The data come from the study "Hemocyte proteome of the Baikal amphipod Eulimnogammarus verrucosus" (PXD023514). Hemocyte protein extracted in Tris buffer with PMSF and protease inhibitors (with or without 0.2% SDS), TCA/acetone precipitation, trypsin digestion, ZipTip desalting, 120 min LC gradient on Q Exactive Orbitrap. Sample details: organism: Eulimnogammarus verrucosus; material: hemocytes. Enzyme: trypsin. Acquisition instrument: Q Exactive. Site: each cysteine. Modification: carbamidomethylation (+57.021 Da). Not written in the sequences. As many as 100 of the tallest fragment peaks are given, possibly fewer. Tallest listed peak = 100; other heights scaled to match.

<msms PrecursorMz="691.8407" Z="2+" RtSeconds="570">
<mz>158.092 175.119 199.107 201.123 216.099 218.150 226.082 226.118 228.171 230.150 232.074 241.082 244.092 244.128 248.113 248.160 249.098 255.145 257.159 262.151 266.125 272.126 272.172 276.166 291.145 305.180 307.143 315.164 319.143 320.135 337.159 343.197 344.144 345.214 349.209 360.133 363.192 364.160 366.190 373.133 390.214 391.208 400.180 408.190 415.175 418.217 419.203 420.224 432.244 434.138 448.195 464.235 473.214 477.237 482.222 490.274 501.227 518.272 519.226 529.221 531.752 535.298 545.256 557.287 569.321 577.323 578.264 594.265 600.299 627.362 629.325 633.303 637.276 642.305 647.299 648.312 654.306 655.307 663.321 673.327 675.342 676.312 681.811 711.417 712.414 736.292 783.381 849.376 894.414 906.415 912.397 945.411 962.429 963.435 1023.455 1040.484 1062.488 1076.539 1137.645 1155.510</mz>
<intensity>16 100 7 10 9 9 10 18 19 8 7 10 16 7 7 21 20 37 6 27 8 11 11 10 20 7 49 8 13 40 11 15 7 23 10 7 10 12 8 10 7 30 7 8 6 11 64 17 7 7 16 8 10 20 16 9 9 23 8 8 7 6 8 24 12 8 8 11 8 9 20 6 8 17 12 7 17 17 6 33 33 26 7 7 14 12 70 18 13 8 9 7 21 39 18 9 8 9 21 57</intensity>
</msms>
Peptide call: VKDQEPEHLCK
Confidence: firm
Close rivals: n/a
Error: +0.6 ppm | Intensity explained: 24% | Bonds covered: 7 of 10 | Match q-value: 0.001 | Observed mass: 1381.667 Da
Peaks accounted for:
307.143 y2+
420.224 y3+
557.287 y4+
783.381 y6+
1040.484 y8+
1155.510 y9+
578.264 y9++
642.305 y10++
228.171 b2+
343.197 b3+
600.299 b5+
1076.539 b9+
894.414 y7-H2O+
1023.455 y8-NH3+
633.303 y10-H2O++
364.160 PEH internal
373.133 DQE internal
501.227 KDQE internal
637.276 PEHLC internal